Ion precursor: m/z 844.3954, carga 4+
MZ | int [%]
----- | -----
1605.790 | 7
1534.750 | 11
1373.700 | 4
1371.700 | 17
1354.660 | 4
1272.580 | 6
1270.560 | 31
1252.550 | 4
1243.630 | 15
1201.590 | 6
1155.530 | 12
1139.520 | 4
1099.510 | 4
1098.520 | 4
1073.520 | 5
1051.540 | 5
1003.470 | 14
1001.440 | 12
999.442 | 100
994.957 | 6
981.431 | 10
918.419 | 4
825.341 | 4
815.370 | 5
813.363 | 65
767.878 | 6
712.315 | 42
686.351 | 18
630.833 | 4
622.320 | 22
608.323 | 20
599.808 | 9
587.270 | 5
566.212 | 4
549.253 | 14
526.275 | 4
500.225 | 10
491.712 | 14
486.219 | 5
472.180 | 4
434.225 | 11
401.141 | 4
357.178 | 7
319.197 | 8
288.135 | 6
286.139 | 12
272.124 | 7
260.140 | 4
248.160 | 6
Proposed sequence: AVDAETAE(-h2o)KAFKQYANDNGVDGVWTYDDATK 0.75
Peak labels: [(248.160, "y2"), (260.140, "internal WT-CO"), (272.124, "internal GVD"), (286.139, "b3"), (288.135, "internal WT"), (319.197, "y3"), (357.178, "b4"), (401.141, "internal NDNG"), (434.225, "y4"), (486.219, "b5"), (491.712, "y8-NH3^2+"), (500.225, "y8^2+"), (549.253, "y5"), (587.270, "b6"), (622.320, "b12^2+"), (686.351, "b13^2+"), (712.315, "y6"), (767.878, "b14^2+"), (813.363, "y7"), (981.431, "y8-H2O"), (994.957, "b19-NH3^2+"), (999.442, "y8"), (1003.470, "b19^2+"), (1098.520, "y9"), (1155.530, "y10"), (1243.630, "b12"), (1252.550, "y11-H2O"), (1270.560, "y11"), (1272.580, "b24-H2O^2+"), (1354.660, "b13-NH3"), (1371.700, "b13"), (1534.750, "b14"), (1605.790, "b15")]

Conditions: Sample species: Mus musculus. The peptides come from proteins digested with trypsin. The instrument used was Q Exactive.